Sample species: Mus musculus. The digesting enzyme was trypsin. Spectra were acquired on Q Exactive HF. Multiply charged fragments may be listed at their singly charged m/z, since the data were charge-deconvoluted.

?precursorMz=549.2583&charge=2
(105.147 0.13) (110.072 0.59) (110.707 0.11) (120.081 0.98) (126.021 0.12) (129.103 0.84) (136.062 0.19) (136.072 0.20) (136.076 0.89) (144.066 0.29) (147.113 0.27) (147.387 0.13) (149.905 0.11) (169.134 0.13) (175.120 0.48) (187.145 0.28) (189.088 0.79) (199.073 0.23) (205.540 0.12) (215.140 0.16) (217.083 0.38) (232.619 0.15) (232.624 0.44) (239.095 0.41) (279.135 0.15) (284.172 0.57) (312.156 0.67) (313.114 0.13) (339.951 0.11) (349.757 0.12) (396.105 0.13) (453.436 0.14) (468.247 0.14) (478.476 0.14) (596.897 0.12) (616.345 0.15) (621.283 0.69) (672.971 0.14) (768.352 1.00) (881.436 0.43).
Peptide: DTLFC[Propionamide]YHK
Estimated probability: 75%
Peak annotations:
mz,ion
110.072,Imm-H
120.081,Imm-F
129.103,y1-H2O
136.076,Imm-Y
147.113,y1
187.145,internal-TL-CO
189.088,a2
199.073,b2-H2O
215.140,internal-TL
217.083,b2
284.172,y2
312.156,b3-H2O
621.283,y4
768.352,y5
881.436,y6